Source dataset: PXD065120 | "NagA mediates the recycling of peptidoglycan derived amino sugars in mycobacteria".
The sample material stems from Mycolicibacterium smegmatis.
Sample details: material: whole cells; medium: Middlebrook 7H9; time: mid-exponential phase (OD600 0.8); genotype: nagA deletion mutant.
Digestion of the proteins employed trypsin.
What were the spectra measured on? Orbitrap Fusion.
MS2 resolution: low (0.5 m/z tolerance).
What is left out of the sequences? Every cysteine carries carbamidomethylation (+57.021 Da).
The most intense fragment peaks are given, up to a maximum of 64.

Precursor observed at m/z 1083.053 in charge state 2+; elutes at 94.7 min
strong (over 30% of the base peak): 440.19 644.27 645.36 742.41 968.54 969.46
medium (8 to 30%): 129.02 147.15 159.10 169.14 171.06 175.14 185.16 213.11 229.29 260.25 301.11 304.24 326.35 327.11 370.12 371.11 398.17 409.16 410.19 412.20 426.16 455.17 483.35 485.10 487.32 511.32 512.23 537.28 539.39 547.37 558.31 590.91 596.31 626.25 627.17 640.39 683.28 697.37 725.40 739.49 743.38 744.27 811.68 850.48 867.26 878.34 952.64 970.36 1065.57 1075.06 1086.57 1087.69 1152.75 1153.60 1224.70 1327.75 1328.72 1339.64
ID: AVLSNDQVDAALPNLPGWER, 0.90
Modifications: none
Backbone bonds with an ion: 9 of 19
Protein: Putative pterin-4-alpha-carbinolamine dehydratase (MSMEG_5150, A0R2K7)
Location: 2-21
Peak labels: {"W immonium": 159.10, "b(2)": 171.06, "y(1)": 175.14, "y(2)": 304.24, "b(4)": 371.11, "b(5)": 485.10, "y(4)": 547.37, "y(5)-H2O": 626.25, "y(5)": 644.27, "y(5) M+1": 645.36, "y(6)-H2O": 739.49, "y(8)": 968.54, "y(8) M+1": 969.46, "y(10)": 1152.75, "y(10) M+1": 1153.60}